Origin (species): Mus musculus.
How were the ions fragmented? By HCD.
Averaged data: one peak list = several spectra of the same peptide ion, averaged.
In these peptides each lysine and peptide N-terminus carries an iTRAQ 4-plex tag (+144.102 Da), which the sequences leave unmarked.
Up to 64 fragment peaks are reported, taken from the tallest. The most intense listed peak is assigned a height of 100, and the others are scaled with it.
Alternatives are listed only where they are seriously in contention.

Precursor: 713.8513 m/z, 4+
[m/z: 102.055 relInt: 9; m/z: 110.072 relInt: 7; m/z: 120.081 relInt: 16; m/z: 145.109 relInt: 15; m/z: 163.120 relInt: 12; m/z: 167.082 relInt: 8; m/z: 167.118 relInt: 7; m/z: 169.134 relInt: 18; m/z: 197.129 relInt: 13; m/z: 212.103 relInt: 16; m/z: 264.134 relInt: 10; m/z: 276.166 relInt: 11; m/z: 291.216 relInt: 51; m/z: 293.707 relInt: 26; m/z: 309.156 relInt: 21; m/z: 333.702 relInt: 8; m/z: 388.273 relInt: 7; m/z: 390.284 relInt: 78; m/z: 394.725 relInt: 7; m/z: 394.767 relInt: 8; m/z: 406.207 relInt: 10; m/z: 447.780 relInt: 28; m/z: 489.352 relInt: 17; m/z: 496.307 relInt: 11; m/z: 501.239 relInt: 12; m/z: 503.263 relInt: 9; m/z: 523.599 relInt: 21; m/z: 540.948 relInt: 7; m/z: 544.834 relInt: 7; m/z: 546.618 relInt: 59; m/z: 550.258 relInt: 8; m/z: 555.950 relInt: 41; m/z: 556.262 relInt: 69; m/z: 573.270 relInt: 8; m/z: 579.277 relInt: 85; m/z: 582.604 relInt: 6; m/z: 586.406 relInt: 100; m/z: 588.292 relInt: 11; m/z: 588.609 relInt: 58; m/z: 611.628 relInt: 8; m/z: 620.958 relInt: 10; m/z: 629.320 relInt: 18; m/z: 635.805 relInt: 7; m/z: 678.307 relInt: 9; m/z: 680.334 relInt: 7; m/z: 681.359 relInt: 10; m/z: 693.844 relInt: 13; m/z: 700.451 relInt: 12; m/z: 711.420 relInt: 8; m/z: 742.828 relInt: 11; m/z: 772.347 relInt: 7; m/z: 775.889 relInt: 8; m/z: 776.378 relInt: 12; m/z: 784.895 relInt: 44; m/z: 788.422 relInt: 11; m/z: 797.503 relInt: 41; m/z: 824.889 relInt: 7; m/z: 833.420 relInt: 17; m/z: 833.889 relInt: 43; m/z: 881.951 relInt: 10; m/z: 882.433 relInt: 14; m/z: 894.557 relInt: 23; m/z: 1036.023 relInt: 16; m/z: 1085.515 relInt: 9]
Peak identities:
y1: 291.216
y2: 390.284
y3: 489.352
y4: 586.406
y4++: 293.707
y5: 700.451
y6: 797.503
y7: 894.557
y7++: 447.780
y8++: 496.307
y9++: 544.834
b6++: 394.725
b10++: 678.307
b11++: 742.828
b10-H3PO4++: 629.320
b11-H3PO4++: 693.844
b13-H3PO4++: 833.889
a3: 388.273
internal PV-CO: 169.134
internal PV: 197.129
internal PN: 212.103
internal PPN: 309.156
internal PPPN: 406.207
internal PPPPN: 503.263
immonium E: 102.055
tag ion: 145.109
Likeliest peptide: TGIRTDS[Phospho]REDEIS[Phospho]PPPPNPVVK
Conf.: good
Close rivals: T[Phospho]GIRTDSREDEIS[Phospho]PPPPNPVVK, speculative
Same sequence; the site is what is uncertain.
Modified residues: phosphorylation on S7 and phosphorylation on S13; Calculated mass: 2851.3762 Da; Backbone bonds with an ion: 12 of 21; Residues the ladder does not order: T1-D6, S7-D10, I12-S13